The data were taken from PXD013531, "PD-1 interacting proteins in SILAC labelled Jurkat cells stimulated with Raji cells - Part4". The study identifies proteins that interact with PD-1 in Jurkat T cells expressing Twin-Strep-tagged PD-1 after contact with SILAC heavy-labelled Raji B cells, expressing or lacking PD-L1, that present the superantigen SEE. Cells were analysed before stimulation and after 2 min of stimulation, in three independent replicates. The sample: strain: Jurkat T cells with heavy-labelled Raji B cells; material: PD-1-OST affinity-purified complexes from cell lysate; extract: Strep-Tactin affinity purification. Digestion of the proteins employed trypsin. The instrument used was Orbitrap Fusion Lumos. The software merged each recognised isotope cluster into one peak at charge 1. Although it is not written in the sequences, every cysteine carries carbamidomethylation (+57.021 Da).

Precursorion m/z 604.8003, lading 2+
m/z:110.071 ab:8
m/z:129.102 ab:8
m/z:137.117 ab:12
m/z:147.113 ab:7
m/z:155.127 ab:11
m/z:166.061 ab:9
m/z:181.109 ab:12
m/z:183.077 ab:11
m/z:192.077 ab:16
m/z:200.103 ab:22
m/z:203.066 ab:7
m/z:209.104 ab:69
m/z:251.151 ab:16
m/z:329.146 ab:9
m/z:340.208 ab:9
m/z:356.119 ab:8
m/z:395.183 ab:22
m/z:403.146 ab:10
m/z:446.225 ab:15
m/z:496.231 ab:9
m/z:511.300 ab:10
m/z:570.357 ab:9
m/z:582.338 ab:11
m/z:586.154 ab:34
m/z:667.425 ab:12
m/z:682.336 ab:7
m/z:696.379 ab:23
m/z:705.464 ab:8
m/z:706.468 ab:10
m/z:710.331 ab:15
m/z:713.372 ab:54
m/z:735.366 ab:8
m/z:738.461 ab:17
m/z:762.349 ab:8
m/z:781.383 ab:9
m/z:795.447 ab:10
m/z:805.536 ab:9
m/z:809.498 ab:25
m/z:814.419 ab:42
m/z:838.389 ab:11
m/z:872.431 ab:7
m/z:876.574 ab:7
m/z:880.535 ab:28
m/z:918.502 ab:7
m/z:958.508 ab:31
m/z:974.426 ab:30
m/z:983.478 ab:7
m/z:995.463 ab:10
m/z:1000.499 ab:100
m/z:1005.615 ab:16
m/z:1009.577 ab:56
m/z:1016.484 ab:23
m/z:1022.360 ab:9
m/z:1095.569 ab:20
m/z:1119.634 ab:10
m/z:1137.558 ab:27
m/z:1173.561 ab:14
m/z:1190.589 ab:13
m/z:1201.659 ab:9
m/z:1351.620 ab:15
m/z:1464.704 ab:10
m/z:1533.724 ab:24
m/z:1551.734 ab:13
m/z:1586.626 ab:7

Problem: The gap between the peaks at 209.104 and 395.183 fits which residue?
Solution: The observed gap, 186.079, agrees with the residue mass of tryptophan (W), 186.079.

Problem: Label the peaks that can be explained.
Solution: 155.127: y1, 340.208: y3, 713.372: y6, 814.419: y7, 1000.499: y8, 1137.558: y9, 209.104: b2, 395.183: b3, 496.231: b4, 137.117: y1-H2O, 983.478: y8-NH3, 181.109: a2, 110.071: imm(H)

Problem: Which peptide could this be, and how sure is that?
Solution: AHWTPFEGQK(+8.01) (secure)